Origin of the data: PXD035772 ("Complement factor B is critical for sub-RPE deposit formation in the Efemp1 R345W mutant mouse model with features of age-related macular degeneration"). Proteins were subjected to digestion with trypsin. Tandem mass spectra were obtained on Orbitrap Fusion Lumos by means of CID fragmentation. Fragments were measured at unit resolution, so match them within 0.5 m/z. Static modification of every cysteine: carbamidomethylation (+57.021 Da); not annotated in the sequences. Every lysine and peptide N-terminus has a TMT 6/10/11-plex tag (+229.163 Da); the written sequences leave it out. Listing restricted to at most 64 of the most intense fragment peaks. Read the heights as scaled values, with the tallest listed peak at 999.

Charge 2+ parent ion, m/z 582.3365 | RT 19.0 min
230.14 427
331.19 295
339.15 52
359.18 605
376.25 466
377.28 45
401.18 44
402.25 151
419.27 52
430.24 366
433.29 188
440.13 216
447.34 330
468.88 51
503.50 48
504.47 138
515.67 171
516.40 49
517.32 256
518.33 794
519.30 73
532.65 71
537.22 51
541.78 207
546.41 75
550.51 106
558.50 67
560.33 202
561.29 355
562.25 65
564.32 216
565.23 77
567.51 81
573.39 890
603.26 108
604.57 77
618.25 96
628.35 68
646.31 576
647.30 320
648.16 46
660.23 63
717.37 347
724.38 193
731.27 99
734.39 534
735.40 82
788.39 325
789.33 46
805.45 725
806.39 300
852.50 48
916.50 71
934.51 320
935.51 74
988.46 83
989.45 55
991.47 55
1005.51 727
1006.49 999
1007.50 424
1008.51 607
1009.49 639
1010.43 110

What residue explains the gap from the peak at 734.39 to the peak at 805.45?
Delta = 71.06; match: alanine (A) (residue mass 71.04).

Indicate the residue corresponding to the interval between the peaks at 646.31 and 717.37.
Delta = 71.06; match: alanine (A) (residue mass 71.04).

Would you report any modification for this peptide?
No, there is none to report.

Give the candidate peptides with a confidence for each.
EASEAAK [0.99]

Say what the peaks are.
mz,ion
376.25,y1
447.34,y2
518.33,y3
734.39,y5
805.45,y6
359.18,b1
430.24,b2
517.32,b3
646.31,b4
717.37,b5
788.39,b6
628.35,b4-H2O
331.19,a1
402.25,a2
573.39,p-H2O 2+
377.28,y1 isotope
519.30,y3 isotope
735.40,y5 isotope
789.33,b6 isotope
806.39,y6 isotope

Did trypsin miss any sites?
Zero missed sites.

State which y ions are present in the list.
y1, y2, y3, y5 and y6.